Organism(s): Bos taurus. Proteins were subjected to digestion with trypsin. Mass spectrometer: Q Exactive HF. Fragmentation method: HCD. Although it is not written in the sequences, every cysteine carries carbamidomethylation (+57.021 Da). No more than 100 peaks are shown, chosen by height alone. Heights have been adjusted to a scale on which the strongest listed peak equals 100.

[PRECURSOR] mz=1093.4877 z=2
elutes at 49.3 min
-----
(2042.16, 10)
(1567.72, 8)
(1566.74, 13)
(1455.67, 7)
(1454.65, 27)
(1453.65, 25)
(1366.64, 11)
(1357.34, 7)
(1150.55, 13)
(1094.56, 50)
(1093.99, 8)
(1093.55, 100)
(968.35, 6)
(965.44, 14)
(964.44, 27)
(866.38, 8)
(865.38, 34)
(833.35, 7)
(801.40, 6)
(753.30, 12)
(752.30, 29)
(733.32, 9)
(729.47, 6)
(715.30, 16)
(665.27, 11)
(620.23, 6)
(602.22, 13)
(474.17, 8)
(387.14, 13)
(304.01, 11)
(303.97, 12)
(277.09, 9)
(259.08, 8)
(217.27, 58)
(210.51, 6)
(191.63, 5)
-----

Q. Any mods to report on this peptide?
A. Yes. Mods: oxidation on M2 and oxidation on M15.

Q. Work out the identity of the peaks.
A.
259.08 → b2-H2O
277.09 → b2
602.22 → b5-H2O
620.23 → b5
665.27 → y5
715.30 → b6-H2O
733.32 → b6
752.30 → y6
753.30 → y6 13C
865.38 → y7
866.38 → y7 13C
964.44 → y8
965.44 → y8 13C
1150.55 → y10
1453.65 → y13
1454.65 → y13 13C
1566.74 → y14

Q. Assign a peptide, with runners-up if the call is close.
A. EM[+15.9949]QSQISDTSVVLSM[+15.9949]DNNR
How sure: secure

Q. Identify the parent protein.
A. Keratin, type II cytoskeletal 8 (LOC515823, F1MU12), residues 241 to 259.